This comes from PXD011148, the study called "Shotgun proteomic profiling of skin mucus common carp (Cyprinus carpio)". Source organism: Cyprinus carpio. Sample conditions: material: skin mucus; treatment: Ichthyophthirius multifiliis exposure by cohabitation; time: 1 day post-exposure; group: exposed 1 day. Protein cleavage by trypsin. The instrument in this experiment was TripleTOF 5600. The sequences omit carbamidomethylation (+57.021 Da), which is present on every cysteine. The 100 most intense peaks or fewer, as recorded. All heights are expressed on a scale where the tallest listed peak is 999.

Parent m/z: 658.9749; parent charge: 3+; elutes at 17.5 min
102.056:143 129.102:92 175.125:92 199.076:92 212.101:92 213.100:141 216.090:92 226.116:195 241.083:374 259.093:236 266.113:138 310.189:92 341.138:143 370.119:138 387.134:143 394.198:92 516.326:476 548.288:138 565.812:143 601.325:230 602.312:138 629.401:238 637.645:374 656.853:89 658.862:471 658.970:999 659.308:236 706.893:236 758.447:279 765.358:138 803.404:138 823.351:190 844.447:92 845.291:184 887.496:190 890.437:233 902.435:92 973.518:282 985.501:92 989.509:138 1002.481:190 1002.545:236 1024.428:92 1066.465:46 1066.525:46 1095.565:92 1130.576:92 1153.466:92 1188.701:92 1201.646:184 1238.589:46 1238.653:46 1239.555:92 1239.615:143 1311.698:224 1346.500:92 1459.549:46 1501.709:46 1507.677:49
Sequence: [-17.0265]-QEEEM[+15.9949]QAKDEELNKVR [0.99]
Bond coverage: 8 of 15
Assignments: 241.083: b(2), 370.119: b(3), 516.326: y(4), 565.812: y(9)^2, 601.325: y(10)^2, 629.401: y(5), 656.853: y(11)-NH3^2, 658.970: p^3, 659.308: p^3+i, 758.447: y(6), 803.404: y(13)^2, 845.291: b(7), 887.496: y(7), 985.501: y(8)-NH3, 1153.466: b(10)-CH4SO, 1201.646: y(10), 1311.698: y(11)-H2O, 1346.500: b(11)